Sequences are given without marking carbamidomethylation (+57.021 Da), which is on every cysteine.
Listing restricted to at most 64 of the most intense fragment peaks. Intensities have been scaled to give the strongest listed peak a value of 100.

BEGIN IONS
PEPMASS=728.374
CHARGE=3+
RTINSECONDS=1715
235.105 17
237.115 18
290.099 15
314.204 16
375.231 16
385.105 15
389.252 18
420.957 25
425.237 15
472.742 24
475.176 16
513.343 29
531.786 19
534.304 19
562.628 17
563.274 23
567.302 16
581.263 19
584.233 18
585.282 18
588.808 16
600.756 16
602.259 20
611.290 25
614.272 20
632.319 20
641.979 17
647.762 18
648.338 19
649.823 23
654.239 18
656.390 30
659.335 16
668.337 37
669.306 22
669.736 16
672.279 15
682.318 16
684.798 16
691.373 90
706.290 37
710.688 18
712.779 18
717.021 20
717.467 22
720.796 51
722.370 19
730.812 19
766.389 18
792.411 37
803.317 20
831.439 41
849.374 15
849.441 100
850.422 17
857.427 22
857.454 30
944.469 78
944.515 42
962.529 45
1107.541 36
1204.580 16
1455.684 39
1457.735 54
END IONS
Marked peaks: 375.231 [y3 +TVR] | 691.373 [y7] | 792.411 [y8 +T] | 849.441 [y9 +G] | 962.529 [y10 +L] | 857.454 [b9] | 944.469 [b10 +S] | 472.742 [b10 2+] | 1107.541 [b11 +Y] | 611.290 [b12 2+ +N] | 831.439 [y9-H2O] | 944.515 [y10-H2O] | 1204.580 [b12-NH3] | 659.335 [b13-NH3 2+] | 766.389 [b16-H2O 2+] | 722.370 [precursor-H2O 3+] | 290.099 [SSD internal]
Putative peptide: RLLAGGSSDSYNLGTGTGTTVR
Confidence in the match: 90%
Matched intensity: 39%; Bond coverage: 8 of 21; Species: Caulobacter vibrioides; Measured neutral mass: 2182.100 Da

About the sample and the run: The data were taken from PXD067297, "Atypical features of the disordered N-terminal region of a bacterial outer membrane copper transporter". Species: Caulobacter vibrioides NA1000. Recorded for this sample: strain: NA1000; medium: PYE. Protease for the digest: trypsin. The mass spectrometer was timsTOF Pro.